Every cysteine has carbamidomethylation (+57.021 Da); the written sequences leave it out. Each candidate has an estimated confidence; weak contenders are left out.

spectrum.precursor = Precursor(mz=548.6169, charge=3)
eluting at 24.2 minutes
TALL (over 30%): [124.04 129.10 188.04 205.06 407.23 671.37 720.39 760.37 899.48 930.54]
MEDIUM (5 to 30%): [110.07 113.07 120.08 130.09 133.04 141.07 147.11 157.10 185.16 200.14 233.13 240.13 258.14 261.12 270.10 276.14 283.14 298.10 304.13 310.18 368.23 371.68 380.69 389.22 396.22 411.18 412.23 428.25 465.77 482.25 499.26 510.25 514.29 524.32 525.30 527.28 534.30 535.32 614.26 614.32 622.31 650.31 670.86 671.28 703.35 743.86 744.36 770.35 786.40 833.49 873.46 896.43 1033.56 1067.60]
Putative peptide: GM[Oxidation]VLCHPGQIKPYK (near certain, 99%)
Modified residues: oxidation on M2; Precursor error: -2.1 ppm; Bonds covered: 10 of 13; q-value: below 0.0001; Protein: Elongation factor Tu (tuf, A0A2G9IHV0); Protein positions: 291-304; Observed mass: 1642.829 Da
Fragment assignments: {"imm(H)": 110.07, "y1-H2O": 129.10, "y1-NH3": 130.09, "imm(C(cam))": 133.04, "b2-CH4SO": 141.07, "y1": 147.11, "b2": 205.06, "b3-CH4SO": 240.13, "a3": 276.14, "int(PGQ)": 283.14, "b3": 304.13, "y2": 310.18, "y3-H2O": 389.22, "int(PGQI)": 396.22, "y3": 407.23, "int(LCH)": 411.18, "y8++": 465.77, "int(VLCH)": 510.25, "int(PGQIK)": 524.32, "parent-CH4SO+++": 527.28, "y9++": 534.30, "y4": 535.32, "y10++": 614.32, "b6-CH4SO": 650.31, "y11++": 670.86, "y12++": 720.39, "y7": 833.49, "y8": 930.54, "y9": 1067.60}
Probable co-eluting peptide: GVTM[Oxidation]HEVIGGFSHQK/3 at m/z 548.27, with b2 157.10, b3 258.14, y3 412.23, y4 499.26, b6 671.28, y6 703.35, y7 760.37, b7 770.35, y8 873.46

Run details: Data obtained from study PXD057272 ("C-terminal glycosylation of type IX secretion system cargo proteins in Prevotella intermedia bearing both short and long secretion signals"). The sample was obtained from Prevotella intermedia ATCC 25611 = DSM 20706. Experimental condition: strain: ATCC 25611; medium: brain-heart infusion and tryptic soy broth with hemin, vitamin K and cysteine; time: 24 h growth. The peptides result from digestion with trypsin. Data acquired on Orbitrap Fusion Lumos.